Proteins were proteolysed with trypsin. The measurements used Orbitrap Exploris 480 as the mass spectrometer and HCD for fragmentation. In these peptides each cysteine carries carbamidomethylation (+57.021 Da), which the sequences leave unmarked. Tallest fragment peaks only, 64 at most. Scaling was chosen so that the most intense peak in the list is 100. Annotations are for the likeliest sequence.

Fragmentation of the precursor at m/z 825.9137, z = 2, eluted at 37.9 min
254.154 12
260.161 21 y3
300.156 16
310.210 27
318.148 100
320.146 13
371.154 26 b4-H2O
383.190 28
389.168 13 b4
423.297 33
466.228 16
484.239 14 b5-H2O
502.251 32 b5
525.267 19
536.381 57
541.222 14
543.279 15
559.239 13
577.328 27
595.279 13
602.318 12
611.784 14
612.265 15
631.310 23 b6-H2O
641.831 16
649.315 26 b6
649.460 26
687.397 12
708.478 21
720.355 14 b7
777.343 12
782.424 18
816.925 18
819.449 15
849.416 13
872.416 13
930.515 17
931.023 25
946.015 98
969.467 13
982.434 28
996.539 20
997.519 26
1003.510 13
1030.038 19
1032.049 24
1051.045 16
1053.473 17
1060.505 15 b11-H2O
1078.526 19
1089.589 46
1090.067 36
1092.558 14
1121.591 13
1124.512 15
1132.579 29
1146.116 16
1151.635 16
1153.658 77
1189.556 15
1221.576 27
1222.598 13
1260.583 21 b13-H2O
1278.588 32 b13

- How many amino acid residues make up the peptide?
  17 residues long.

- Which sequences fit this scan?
  ADTTLFAEGATEAIGAI
How sure: 99%
Alternative assignments: none

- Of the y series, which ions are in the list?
  y3.

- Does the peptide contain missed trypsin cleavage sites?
  None were missed.

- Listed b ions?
  b4, b5, b6, b7 and b13.